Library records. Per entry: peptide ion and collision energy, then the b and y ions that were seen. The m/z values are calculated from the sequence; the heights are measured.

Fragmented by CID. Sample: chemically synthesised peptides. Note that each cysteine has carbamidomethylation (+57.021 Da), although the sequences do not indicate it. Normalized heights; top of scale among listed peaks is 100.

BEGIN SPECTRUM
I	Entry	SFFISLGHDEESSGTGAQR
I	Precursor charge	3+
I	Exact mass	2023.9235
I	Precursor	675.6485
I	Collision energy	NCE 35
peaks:
1) {216.122, 1} <y4 2+>
2) {235.108, 20} <b2>
3) {266.646, 1} <y5 2+>
4) {295.156, 2} <y6 2+>
5) {303.178, 8} <y2>
6) {338.672, 6} <y7 2+>
7) {374.215, 20} <y3>
8) {382.176, 47} <b3>
9) {382.188, 47} <y8 2+>
10) {431.236, 78} <y4>
11) {445.232, 1} <b8 2+>
12) {446.710, 11} <y9 2+>
13) {495.260, 24} <b4>
14) {511.231, 4} <y10 2+>
15) {532.284, 48} <y5>
16) {567.267, 26} <b10 2+>
17) {568.744, 4} <y11 2+>
18) {582.292, 12} <b5>
19) {589.305, 100} <y6>
20) {631.788, 64} <b11 2+>
21) {637.274, 8} <y12 2+>
22) {665.785, 16} <y13 2+>
23) {675.304, 1} <b12 2+>
24) {676.337, 1} <y7>
25) {695.376, 15} <b6>
26) {718.820, 54} <b13 2+>
27) {722.327, 14} <y14 2+>
28) {747.331, 40} <b14 2+>
29) {752.398, 6} <b7>
30) {763.369, 32} <y8>
31) {765.843, 59} <y15 2+>
32) {797.855, 51} <b15 2+>
33) {822.385, 38} <y16 2+>
34) {826.365, 19} <b16 2+>
35) {861.884, 20} <b17 2+>
36) {889.457, 6} <b8>
37) {892.412, 7} <y9>
38) {895.919, 97} <y17 2+>
39) {925.913, 26} <b18 2+>
40) {969.453, 1} <y18 2+>
41) {1004.484, 3} <b9>
42) {1021.454, 1} <y10>
43) {1133.526, 13} <b10>
44) {1136.481, 1} <y11>
45) {1262.569, 25} <b11>
46) {1273.540, 1} <y12>
47) {1349.601, 9} <b12>
48) {1436.633, 4} <b13>
49) {1493.654, 1} <b14>
END SPECTRUM

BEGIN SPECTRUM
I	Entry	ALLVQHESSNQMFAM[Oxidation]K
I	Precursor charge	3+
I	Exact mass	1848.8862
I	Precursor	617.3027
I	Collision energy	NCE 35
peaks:
1) {183.096, 1} <y3 2+>
2) {185.128, 9} <b2>
3) {294.148, 4} <y2>
4) {298.213, 16} <b3>
5) {322.151, 2} <y5 2+>
6) {365.185, 16} <y3>
7) {386.180, 4} <y6 2+>
8) {396.224, 3} <b7 2+>
9) {397.281, 12} <b4>
10) {439.740, 6} <b8 2+>
11) {443.202, 11} <y7 2+>
12) {483.256, 5} <b9 2+>
13) {486.717, 14} <y8 2+>
14) {512.254, 49} <y4>
15) {525.340, 7} <b5>
16) {530.234, 6} <y9 2+>
17) {540.278, 16} <b10 2+>
18) {604.307, 62} <b11 2+>
19) {643.294, 37} <y5>
20) {662.398, 4} <b6>
21) {663.284, 12} <y11 2+>
22) {669.827, 31} <b12 2+>
23) {727.314, 33} <y12 2+>
24) {743.361, 12} <b13 2+>
25) {771.353, 13} <y6>
26) {776.848, 100} <y13 2+>
27) {778.880, 9} <b14 2+>
28) {791.441, 22} <b7>
29) {852.398, 19} <b15 2+>
30) {878.473, 8} <b8>
31) {885.396, 6} <y7>
32) {889.932, 3} <y15 2+>
33) {965.505, 5} <b9>
34) {972.428, 5} <y8>
35) {1059.460, 1} <y9>
36) {1079.548, 2} <b10>
37) {1188.502, 1} <y10>
38) {1207.607, 2} <b11>
39) {1325.561, 1} <y11>
40) {1338.647, 1} <b12>
41) {1485.715, 1} <b13>
END SPECTRUM

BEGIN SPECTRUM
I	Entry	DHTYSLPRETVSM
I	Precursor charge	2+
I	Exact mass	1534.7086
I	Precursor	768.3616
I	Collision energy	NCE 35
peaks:
1) {237.090, 2} <y2>
2) {253.093, 29} <b2>
3) {336.159, 24} <y3>
4) {354.141, 12} <b3>
5) {359.164, 1} <b6 2+>
6) {410.205, 1} <y7 2+>
7) {437.206, 1} <y4>
8) {485.741, 1} <b8 2+>
9) {510.263, 1} <y9 2+>
10) {517.204, 8} <b4>
11) {550.262, 2} <b9 2+>
12) {566.249, 1} <y5>
13) {591.795, 18} <y10 2+>
14) {600.786, 12} <b10 2+>
15) {604.236, 9} <b5>
16) {642.319, 31} <y11 2+>
17) {650.320, 54} <b11 2+>
18) {693.836, 26} <b12 2+>
19) {710.848, 28} <y12 2+>
20) {717.320, 23} <b6>
21) {722.350, 5} <y6>
22) {814.373, 1} <b7>
23) {819.403, 100} <y7>
24) {932.487, 25} <y8>
25) {970.474, 3} <b8>
26) {1019.519, 55} <y9>
27) {1099.517, 3} <b9>
28) {1182.582, 67} <y10>
29) {1200.564, 4} <b10>
30) {1283.630, 49} <y11>
31) {1299.633, 8} <b11>
32) {1386.665, 1} <b12>
33) {1420.689, 1} <y12>
END SPECTRUM

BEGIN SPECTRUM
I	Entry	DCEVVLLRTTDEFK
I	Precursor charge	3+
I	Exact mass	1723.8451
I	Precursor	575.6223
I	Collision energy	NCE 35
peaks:
1) {212.116, 1} <y3 2+>
2) {276.065, 11} <b2>
3) {294.181, 3} <y2>
4) {320.153, 1} <y5 2+>
5) {405.107, 7} <b3>
6) {423.224, 3} <y3>
7) {448.727, 4} <y7 2+>
8) {493.260, 4} <b8 2+>
9) {504.176, 7} <b4>
10) {505.269, 8} <y8 2+>
11) {538.251, 2} <y4>
12) {543.784, 2} <b9 2+>
13) {561.811, 14} <y9 2+>
14) {594.308, 1} <b10 2+>
15) {603.244, 3} <b5>
16) {611.346, 35} <y10 2+>
17) {639.298, 1} <y5>
18) {651.822, 2} <b11 2+>
19) {660.880, 40} <y11 2+>
20) {716.328, 7} <b6>
21) {716.343, 7} <b12 2+>
22) {725.401, 100} <y12 2+>
23) {740.346, 4} <y6>
24) {789.877, 1} <b13 2+>
25) {805.416, 1} <y13 2+>
26) {829.412, 2} <b7>
27) {896.447, 1} <y7>
28) {985.514, 1} <b8>
29) {1009.531, 1} <y8>
30) {1086.561, 1} <b9>
31) {1187.609, 1} <b10>
32) {1302.636, 1} <b11>
33) {1320.752, 1} <y11>
34) {1431.678, 1} <b12>
END SPECTRUM

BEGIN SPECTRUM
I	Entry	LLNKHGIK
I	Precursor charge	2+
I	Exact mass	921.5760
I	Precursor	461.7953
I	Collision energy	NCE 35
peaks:
1) {147.113, 13} <y1>
2) {227.175, 39} <b2>
3) {227.642, 39} <y4 2+>
4) {235.160, 3} <b4 2+>
5) {260.197, 4} <y2>
6) {291.690, 6} <y5 2+>
7) {317.218, 30} <y3>
8) {332.200, 7} <b6 2+>
9) {341.218, 16} <b3>
10) {348.711, 75} <y6 2+>
11) {405.253, 28} <y7 2+>
12) {454.277, 59} <y4>
13) {469.313, 7} <b4>
14) {582.372, 25} <y5>
15) {606.372, 16} <b5>
16) {663.394, 17} <b6>
17) {696.415, 100} <y6>
18) {776.478, 65} <b7>
19) {809.499, 6} <y7>
END SPECTRUM

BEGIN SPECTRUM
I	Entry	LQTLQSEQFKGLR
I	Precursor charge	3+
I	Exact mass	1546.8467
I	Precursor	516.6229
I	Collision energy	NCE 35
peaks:
1) {173.116, 1} <y3 2+>
2) {175.119, 1} <y1>
3) {237.163, 1} <y4 2+>
4) {242.150, 11} <b2>
5) {288.203, 1} <y2>
6) {310.698, 1} <y5 2+>
7) {343.198, 2} <b3>
8) {345.224, 1} <y3>
9) {374.727, 1} <y6 2+>
10) {439.248, 1} <y7 2+>
11) {456.282, 1} <b4>
12) {473.319, 5} <y4>
13) {482.764, 3} <y8 2+>
14) {546.793, 5} <y9 2+>
15) {584.340, 1} <b5>
16) {602.322, 1} <b10 2+>
17) {603.336, 14} <y10 2+>
18) {620.388, 1} <y5>
19) {653.859, 100} <y11 2+>
20) {671.372, 1} <b6>
21) {687.375, 1} <b12 2+>
22) {717.889, 4} <y12 2+>
23) {748.446, 1} <y6>
24) {800.415, 1} <b7>
25) {877.489, 1} <y7>
26) {928.473, 1} <b8>
27) {964.521, 1} <y8>
28) {1075.542, 1} <b9>
29) {1092.580, 1} <y9>
30) {1205.664, 1} <y10>
END SPECTRUM

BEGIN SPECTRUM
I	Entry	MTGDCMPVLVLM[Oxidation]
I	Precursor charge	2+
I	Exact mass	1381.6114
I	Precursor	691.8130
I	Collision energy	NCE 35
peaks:
1) {233.095, 1} <b2>
2) {279.137, 97} <y2>
3) {378.206, 40} <y3>
4) {405.144, 3} <b4>
5) {491.290, 60} <y4>
6) {565.174, 13} <b5>
7) {590.358, 2} <y5>
8) {793.268, 6} <b7>
9) {818.451, 8} <y7>
10) {892.336, 34} <b8>
11) {978.482, 2} <y8>
12) {1005.420, 47} <b9>
13) {1104.489, 100} <b10>
14) {1150.531, 1} <y10>
15) {1217.573, 52} <b11>
END SPECTRUM

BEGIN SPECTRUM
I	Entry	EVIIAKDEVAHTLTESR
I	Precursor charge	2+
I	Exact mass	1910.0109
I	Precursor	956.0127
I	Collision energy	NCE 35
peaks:
1) {342.202, 10} <b3>
2) {391.194, 3} <y3>
3) {455.286, 7} <b4>
4) {492.241, 10} <y4>
5) {499.282, 1} <b9 2+>
6) {507.272, 1} <y9 2+>
7) {526.324, 9} <b5>
8) {603.330, 1} <b11 2+>
9) {605.325, 14} <y5>
10) {629.307, 4} <y11 2+>
11) {654.419, 4} <b6>
12) {693.355, 16} <y12 2+>
13) {706.373, 38} <y6>
14) {710.396, 2} <b13 2+>
15) {728.873, 33} <y13 2+>
16) {760.920, 1} <b14 2+>
17) {769.445, 24} <b7>
18) {785.415, 39} <y14 2+>
19) {825.441, 8} <b15 2+>
20) {841.957, 19} <y15 2+>
21) {843.432, 65} <y7>
22) {891.491, 16} <y16 2+>
23) {898.488, 13} <b8>
24) {914.469, 74} <y8>
25) {997.556, 12} <b9>
26) {1013.537, 36} <y9>
27) {1068.594, 10} <b10>
28) {1142.580, 51} <y10>
29) {1205.652, 21} <b11>
30) {1257.607, 100} <y11>
31) {1306.700, 8} <b12>
32) {1385.702, 45} <y12>
33) {1419.784, 10} <b13>
34) {1456.739, 43} <y13>
35) {1520.832, 4} <b14>
36) {1569.823, 8} <y14>
37) {1649.875, 15} <b15>
38) {1682.907, 1} <y15>
39) {1736.906, 4} <b16>
40) {1781.976, 1} <y16>
END SPECTRUM

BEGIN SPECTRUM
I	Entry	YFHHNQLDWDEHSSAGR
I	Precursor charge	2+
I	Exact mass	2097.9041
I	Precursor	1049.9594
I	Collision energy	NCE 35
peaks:
1) {390.210, 7} <y4>
2) {429.689, 4} <y8 2+>
3) {448.198, 11} <b3>
4) {477.242, 16} <y5>
5) {528.238, 1} <b8 2+>
6) {580.242, 2} <y10 2+>
7) {585.257, 15} <b4>
8) {614.300, 52} <y6>
9) {699.300, 8} <b5>
10) {743.313, 100} <b11 2+>
11) {743.343, 100} <y7>
12) {757.835, 8} <y13 2+>
13) {826.364, 24} <y14 2+>
14) {827.358, 18} <b6>
15) {855.358, 6} <b13 2+>
16) {858.370, 31} <y8>
17) {894.893, 46} <y15 2+>
18) {940.442, 10} <b7>
19) {1044.449, 10} <y9>
20) {1055.469, 6} <b8>
21) {1159.476, 31} <y10>
22) {1241.549, 3} <b9>
23) {1356.576, 34} <b10>
24) {1400.619, 15} <y12>
25) {1485.618, 32} <b11>
26) {1514.662, 42} <y13>
27) {1622.677, 2} <b12>
28) {1651.721, 23} <y14>
END SPECTRUM

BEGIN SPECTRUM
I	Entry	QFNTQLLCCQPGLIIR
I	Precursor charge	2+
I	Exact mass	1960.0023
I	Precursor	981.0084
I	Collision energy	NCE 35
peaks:
1) {276.134, 1} <b2>
2) {288.203, 3} <y2>
3) {390.177, 2} <b3>
4) {401.287, 18} <y3>
5) {491.225, 2} <b4>
6) {514.371, 2} <y4>
7) {558.786, 1} <y9 2+>
8) {571.393, 5} <y5>
9) {615.328, 1} <y10 2+>
10) {619.283, 5} <b5>
11) {668.445, 100} <y6>
12) {732.367, 4} <b6>
13) {735.900, 3} <y12 2+>
14) {786.423, 3} <y13 2+>
15) {796.504, 17} <y7>
16) {843.445, 4} <y14 2+>
17) {845.452, 14} <b7>
18) {916.979, 8} <y15 2+>
19) {956.535, 28} <y8>
20) {1005.482, 3} <b8>
21) {1116.565, 89} <y9>
22) {1165.513, 5} <b9>
23) {1229.649, 52} <y10>
24) {1293.571, 28} <b10>
25) {1342.733, 33} <y11>
26) {1390.624, 2} <b11>
27) {1447.646, 2} <b12>
28) {1470.792, 9} <y12>
29) {1560.730, 12} <b13>
30) {1571.840, 6} <y13>
31) {1673.814, 7} <b14>
32) {1685.883, 4} <y14>
33) {1786.898, 7} <b15>
END SPECTRUM

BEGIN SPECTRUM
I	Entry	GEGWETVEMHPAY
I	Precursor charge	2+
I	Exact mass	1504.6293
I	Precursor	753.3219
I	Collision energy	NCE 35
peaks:
1) {244.093, 8} <b3>
2) {253.118, 1} <y2>
3) {350.171, 32} <y3>
4) {374.160, 1} <y6 2+>
5) {430.172, 15} <b4>
6) {474.218, 2} <y8 2+>
7) {487.230, 29} <y4>
8) {559.215, 15} <b5>
9) {578.740, 2} <b10 2+>
10) {618.270, 43} <y5>
11) {627.266, 1} <b11 2+>
12) {631.779, 11} <y10 2+>
13) {660.262, 23} <b6>
14) {660.290, 23} <y11 2+>
15) {662.785, 28} <b12 2+>
16) {724.811, 9} <y12 2+>
17) {747.313, 3} <y6>
18) {759.331, 4} <b7>
19) {846.381, 52} <y7>
20) {888.373, 15} <b8>
21) {947.429, 100} <y8>
22) {1019.414, 20} <b9>
23) {1076.472, 100} <y9>
24) {1156.473, 38} <b10>
25) {1253.526, 1} <b11>
26) {1262.551, 4} <y10>
27) {1319.573, 9} <y11>
28) {1324.563, 1} <b12>
END SPECTRUM

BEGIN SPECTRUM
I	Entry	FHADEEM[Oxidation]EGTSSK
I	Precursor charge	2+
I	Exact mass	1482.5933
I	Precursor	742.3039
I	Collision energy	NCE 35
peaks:
1) {234.145, 1} <y2>
2) {285.135, 57} <b2>
3) {321.177, 4} <y3>
4) {356.172, 16} <b3>
5) {422.225, 2} <y4>
6) {471.199, 8} <b4>
7) {479.246, 8} <y5>
8) {582.219, 2} <b10 2+>
9) {600.240, 8} <y11 2+>
10) {600.241, 8} <b5>
11) {608.289, 7} <y6>
12) {668.770, 35} <y12 2+>
13) {729.284, 7} <b6>
14) {755.324, 5} <y7>
15) {876.319, 5} <b7>
16) {884.367, 10} <y8>
17) {1005.362, 8} <b8>
18) {1013.409, 14} <y9>
19) {1062.383, 3} <b9>
20) {1128.436, 37} <y10>
21) {1163.431, 7} <b10>
22) {1199.473, 100} <y11>
23) {1250.463, 2} <b11>
24) {1336.532, 1} <y12>
25) {1337.495, 2} <b12>
END SPECTRUM

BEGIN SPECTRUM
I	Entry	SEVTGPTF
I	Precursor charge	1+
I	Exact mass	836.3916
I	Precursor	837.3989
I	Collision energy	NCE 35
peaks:
1) {267.134, 4} <y2>
2) {316.150, 1} <b3>
3) {364.187, 57} <y3>
4) {417.198, 2} <b4>
5) {421.208, 39} <y4>
6) {474.219, 7} <b5>
7) {522.256, 100} <y5>
8) {571.272, 3} <b6>
9) {621.324, 43} <y6>
10) {672.320, 30} <b7>
11) {750.367, 1} <y7>
END SPECTRUM

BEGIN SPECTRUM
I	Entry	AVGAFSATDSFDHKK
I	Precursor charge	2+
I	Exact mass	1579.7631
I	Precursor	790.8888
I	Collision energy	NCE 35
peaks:
1) {228.134, 2} <b3>
2) {275.208, 7} <y2>
3) {299.171, 9} <b4>
4) {412.267, 36} <y3>
5) {446.240, 12} <b5>
6) {489.238, 3} <y8 2+>
7) {527.294, 11} <y4>
8) {533.272, 8} <b6>
9) {568.273, 9} <y10 2+>
10) {604.309, 10} <b7>
11) {641.807, 36} <y11 2+>
12) {674.362, 10} <y5>
13) {677.325, 19} <y12 2+>
14) {705.836, 100} <y13 2+>
15) {717.836, 37} <b14 2+>
16) {755.370, 20} <y14 2+>
17) {761.394, 82} <y6>
18) {820.384, 24} <b9>
19) {876.421, 29} <y7>
20) {907.416, 4} <b10>
21) {977.469, 55} <y8>
22) {1048.506, 46} <y9>
23) {1054.484, 5} <b11>
24) {1135.538, 73} <y10>
25) {1169.511, 40} <b12>
26) {1282.606, 44} <y11>
27) {1306.570, 15} <b13>
28) {1353.643, 2} <y12>
29) {1410.665, 10} <y13>
30) {1434.665, 11} <b14>
END SPECTRUM